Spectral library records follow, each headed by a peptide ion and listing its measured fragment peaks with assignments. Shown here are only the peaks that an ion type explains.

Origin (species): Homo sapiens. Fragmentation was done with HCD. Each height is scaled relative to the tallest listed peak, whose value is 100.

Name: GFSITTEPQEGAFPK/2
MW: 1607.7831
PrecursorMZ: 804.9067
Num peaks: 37
120.082 24 imm(F)
129.103 4 y1-H2O
147.114 5 y1
173.129 19 internal SI-CO
177.103 24 a2
185.093 7 internal TT-H2O
201.124 9 internal SI
203.104 3 internal TT
205.098 27 b2
215.140 6 internal IT
226.120 8 internal PQ
226.156 3 y2-H2O
231.100 2 internal TE
244.167 29 y2
274.120 34 b3-H2O
284.162 5 internal SIT-H2O
292.131 39 b3
302.172 8 internal SIT
355.162 8 internal EPQ
387.206 11 b4-H2O
391.236 16 y3
437.232 7 y8²⁺
483.224 5 internal PQEGA
488.254 5 b5-H2O
506.266 6 b5
519.297 13 y5
589.299 2 b6-H2O
630.291 16 internal PQEGAF
648.343 8 y6
718.351 3 b7-H2O
873.451 100 y8
984.490 5 y9-H2O
1002.495 23 y9
1103.544 41 y10
1186.579 3 y11-H2O
1204.591 60 y11
1317.672 5 y12
Assignment confidence: very high, 99%

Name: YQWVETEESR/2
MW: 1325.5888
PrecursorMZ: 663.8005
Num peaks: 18
101.071 6 imm(Q)
102.055 9 imm(E)
136.075 100 imm(Y)
159.091 12 imm(W)
175.119 21 y1
201.123 7 internal VE-CO
229.118 6 internal VE
262.150 13 y2
275.102 18 b2-NH3
292.129 60 b2
391.193 7 y3
478.210 10 b3
573.262 6 y9-H2O²⁺
621.283 18 y5
732.314 5 y6-H2O
750.326 44 y6
849.392 38 y7
1035.472 85 y8
Assignment confidence: very high, 99%

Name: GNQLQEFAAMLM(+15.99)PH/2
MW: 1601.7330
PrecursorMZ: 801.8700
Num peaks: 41
110.072 10 imm(H)
120.082 6 imm(F)
156.077 32 y1
172.072 21 b2
214.155 13 internal QL-CO
235.120 24 y2-H2O
242.150 12 internal QL
243.109 9 internal NQ
253.130 100 y2
258.109 6 internal QE
272.135 7 a3
282.119 7 b3-H2O
283.104 20 b3-NH3
300.131 77 b3
336.166 8 y3-CH4SO
385.219 9 a4
396.189 12 b4-NH3
400.165 20 y3
413.215 26 b4
513.253 17 y4
524.248 9 b5-NH3
580.293 8 y5-CH4SO
644.289 31 y5
651.333 11 y6-CH4SO
652.311 7 y11²⁺
653.296 9 b6-NH3
670.314 7 b6
715.329 33 y6
722.372 8 y7-CH4SO
786.363 36 y7
817.386 4 b7
869.438 13 y8-CH4SO
933.435 34 y8
998.476 14 y9-CH4SO
1044.470 9 y9-H2O
1062.478 30 y9
1126.536 7 y10-CH4SO
1172.522 6 y10-H2O
1173.518 24 y10-NH3
1190.538 17 y10
1303.622 15 y11
Assignment confidence: very high, 99%

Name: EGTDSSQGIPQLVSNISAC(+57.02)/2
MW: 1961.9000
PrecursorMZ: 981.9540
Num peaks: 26
101.071 10 imm(Q)
133.042 14 imm(C(cam))
159.076 9 a2
171.112 8 internal GI
173.127 9 internal IS-CO
179.048 100 y1
187.070 5 b2
201.123 16 internal IS
202.081 11 internal SN
226.118 13 internal PQ
250.085 41 y2
288.118 8 b3
337.116 40 y3
339.201 21 internal IPQ
438.270 22 internal PQLV
450.200 9 y4
472.167 10 b5-H2O
639.342 13 internal PQLVSN
651.273 11 y6
744.279 26 b8-H2O
762.288 13 b8
857.361 30 b9-H2O
863.419 8 y8
875.371 38 b9
1088.539 62 y10
1213.558 5 b12
Assignment confidence: very high, 99%